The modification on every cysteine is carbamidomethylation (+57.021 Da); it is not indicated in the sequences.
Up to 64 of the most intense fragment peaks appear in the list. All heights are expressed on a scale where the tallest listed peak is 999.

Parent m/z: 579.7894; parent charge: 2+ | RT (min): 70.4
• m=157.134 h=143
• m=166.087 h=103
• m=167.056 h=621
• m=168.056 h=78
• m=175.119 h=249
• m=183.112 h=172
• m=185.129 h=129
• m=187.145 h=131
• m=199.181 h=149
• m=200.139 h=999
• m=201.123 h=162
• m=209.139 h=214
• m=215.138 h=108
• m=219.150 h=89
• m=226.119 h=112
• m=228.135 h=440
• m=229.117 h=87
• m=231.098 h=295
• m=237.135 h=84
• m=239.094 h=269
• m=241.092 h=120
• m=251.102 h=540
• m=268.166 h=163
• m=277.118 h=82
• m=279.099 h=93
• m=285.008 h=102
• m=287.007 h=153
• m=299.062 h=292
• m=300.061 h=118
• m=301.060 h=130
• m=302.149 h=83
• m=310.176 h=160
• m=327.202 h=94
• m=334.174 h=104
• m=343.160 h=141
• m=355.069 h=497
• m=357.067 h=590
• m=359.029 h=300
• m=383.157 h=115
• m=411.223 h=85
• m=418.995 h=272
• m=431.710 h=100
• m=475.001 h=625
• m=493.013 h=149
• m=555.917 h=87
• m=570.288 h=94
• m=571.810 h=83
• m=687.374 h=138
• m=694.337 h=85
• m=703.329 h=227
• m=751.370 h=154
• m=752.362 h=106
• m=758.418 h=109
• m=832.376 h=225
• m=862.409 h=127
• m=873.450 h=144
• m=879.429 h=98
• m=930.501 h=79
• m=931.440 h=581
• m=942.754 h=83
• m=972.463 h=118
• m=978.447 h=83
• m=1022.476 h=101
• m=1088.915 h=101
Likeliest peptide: NLVEYETYK, confident, 99%
Modifications: none; Error: +3.3 ppm; Share of listed intensity explained: 23%; Cleavages seen: 5 of 8; Protein match: DUF2357 domain-containing protein (aq_645, O66886); Taxon: Aquifex aeolicus; Neutral mass: 1157.564 Da
Peak identities: 310.18 (y2 +YK); 411.22 (y3 +T); 703.33 (y5 +YE); 832.38 (y6 +E); 931.44 (y7 +V); 228.14 (b2 +NL); 327.20 (b3 +V); 343.16 (y5-H2O++); 200.14 (a2)

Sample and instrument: Taxon: Aquifex aeolicus. Experimental condition: strain: VF5; material: cells; medium: SME mineral medium with thiosulfate under H2/CO2; time: late exponential phase; extract: total protein extract (5% SDS), S-Trap digestion. The digest was prepared with trypsin. Data were collected with HCD fragmentation on Q Exactive.